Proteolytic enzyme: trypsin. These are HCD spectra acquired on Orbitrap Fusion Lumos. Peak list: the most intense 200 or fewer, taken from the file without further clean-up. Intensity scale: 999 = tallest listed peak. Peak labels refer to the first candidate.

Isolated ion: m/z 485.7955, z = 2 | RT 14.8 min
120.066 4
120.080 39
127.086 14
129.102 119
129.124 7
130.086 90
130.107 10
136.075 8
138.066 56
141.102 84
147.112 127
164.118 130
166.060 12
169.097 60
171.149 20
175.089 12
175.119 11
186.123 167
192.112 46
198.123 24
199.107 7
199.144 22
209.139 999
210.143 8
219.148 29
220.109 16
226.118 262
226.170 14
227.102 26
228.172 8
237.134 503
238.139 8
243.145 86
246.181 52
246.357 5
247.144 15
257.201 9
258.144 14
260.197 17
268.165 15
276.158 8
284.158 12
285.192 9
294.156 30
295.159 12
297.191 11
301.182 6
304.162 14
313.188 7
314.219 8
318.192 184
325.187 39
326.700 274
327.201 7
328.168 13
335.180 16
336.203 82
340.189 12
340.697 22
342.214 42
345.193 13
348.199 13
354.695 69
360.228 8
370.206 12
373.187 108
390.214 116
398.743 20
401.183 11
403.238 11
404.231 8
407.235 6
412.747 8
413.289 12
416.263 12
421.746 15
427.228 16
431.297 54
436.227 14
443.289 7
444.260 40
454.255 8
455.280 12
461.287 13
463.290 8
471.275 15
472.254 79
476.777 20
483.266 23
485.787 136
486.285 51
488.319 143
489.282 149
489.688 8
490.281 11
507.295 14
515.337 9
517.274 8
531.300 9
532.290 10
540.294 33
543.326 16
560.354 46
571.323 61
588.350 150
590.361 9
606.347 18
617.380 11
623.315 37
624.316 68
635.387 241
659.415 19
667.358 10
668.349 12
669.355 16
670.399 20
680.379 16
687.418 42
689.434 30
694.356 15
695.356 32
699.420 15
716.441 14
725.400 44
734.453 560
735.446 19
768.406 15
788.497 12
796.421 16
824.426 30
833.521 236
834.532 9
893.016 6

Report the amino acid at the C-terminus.
K, that is, lysine.

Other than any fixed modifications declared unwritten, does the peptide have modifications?
Yes, modified as follows: carbamidomethylation on K6.

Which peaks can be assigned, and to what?
y1 +K (147.112) | y2 +V (246.181) | y3 +K(+57.02) (431.297) | y4 +G (488.319) | y5 +F (635.387) | y5++ (318.192) | y6 +V (734.453) | y7 +V (833.521) | b2 +HV (237.134) | b3 +V (336.203) | b4 +F (483.266) | b5 +G (540.294) | b6 +K(+57.02) (725.400) | b7++ +V (412.747) | y1-H2O (129.102) | y1-NH3 (130.086) | y2-H2O (228.172) | y3-H2O (413.289) | b6-NH3++ (354.695) | b7-NH3++ (404.231) | a2 (209.139) | internal VV-CO (171.149) | internal VV (199.144) | internal VF-CO (219.148) | internal GK(+57.02) (243.145) | internal VF (247.144) | internal K(+57.02)V (285.192) | internal VFG (304.162) | internal GK(+57.02)V (342.214) | internal FGK(+57.02) (390.214) | internal VFGK(+57.02) (489.282) | Imm-F (120.080) | y1-H2O isotope (130.107) | a2 isotope (210.143) | b2 isotope (238.139) | internal VFGK(+57.02) isotope (490.281)

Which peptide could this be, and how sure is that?
HVVFGK(+57.02)VK
Probability: 0.90
Also possible: none close